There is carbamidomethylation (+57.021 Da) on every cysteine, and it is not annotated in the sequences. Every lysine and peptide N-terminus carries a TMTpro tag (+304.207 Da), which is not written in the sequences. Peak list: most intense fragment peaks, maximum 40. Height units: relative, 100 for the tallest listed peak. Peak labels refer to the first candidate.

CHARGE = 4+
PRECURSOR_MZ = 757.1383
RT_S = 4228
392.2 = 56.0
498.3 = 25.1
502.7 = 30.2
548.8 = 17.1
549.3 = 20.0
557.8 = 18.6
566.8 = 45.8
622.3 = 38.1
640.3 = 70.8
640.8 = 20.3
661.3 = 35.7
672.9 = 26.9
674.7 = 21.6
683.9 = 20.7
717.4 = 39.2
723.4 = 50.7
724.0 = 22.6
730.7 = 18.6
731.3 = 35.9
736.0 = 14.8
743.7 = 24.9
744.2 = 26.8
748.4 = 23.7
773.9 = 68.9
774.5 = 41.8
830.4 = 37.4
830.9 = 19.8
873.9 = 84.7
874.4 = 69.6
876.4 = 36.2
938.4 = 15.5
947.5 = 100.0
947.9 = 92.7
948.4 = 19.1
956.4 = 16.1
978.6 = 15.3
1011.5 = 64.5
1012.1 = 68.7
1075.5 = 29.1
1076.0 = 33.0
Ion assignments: 392.2 b1, 498.3 y8++, 548.8 y9++, 622.3 y10++, 661.3 b4, 672.9 y11++, 683.9 b10++, 717.4 y18+++, 723.4 y12++, 748.4 b5, 773.9 y13++, 830.4 y14++, 873.9 y15++, 876.4 b6, 947.5 y16++, 956.4 b15-H2O++, 978.6 y8-NH3, 1011.5 y17++, 1076.0 y18++
Matches:
1. SPGDSQQQFSLTTTFTPNERPNLR	confident, 99%
Mods: only the fixed ones
Formula: C124[13C]7H206N36[15N]2O44
Precursor mass error: +0.5 ppm
Intensity explained: 52%
Cleavages seen: 14 of 23
Observed mass: 3024.524 Da
Order taken from the database: P2-D4, P17-R24

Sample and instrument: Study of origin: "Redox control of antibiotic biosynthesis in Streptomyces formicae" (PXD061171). Taxon: Streptomyces formicae. Proteins were cut into peptides with trypsin. MS2 spectra: CID, acquired on Orbitrap Eclipse. Expect fragment mass errors of up to 0.5 m/z.